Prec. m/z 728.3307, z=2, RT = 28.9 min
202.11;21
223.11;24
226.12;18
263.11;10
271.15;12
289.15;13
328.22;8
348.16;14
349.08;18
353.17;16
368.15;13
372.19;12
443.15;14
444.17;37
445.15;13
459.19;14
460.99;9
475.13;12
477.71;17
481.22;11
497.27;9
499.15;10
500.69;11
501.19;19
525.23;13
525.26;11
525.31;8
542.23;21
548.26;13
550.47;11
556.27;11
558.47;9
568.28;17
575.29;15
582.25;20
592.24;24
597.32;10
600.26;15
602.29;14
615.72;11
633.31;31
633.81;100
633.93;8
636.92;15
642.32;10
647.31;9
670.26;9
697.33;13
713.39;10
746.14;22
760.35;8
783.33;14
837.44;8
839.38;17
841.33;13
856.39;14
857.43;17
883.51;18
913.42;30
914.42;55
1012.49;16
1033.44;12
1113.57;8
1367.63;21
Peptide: GDP[Oxidation]GTVGPP[Oxidation]GPMGER
Confidence: speculative
Explained peaks: b5 at 444.17; b6-H2O at 525.23; y11-H2O(2+) at 548.26; b7-H2O at 582.25; b7 at 600.26; y13-H2O(2+) at 633.31; y13(2+) at 642.32; y8-NH3 at 839.38; y8 at 856.39; y9 at 913.42; y10 at 1012.49

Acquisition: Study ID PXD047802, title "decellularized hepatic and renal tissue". The sample is from Mus musculus. Digestion was done with trypsin. The measurements were made on impact II.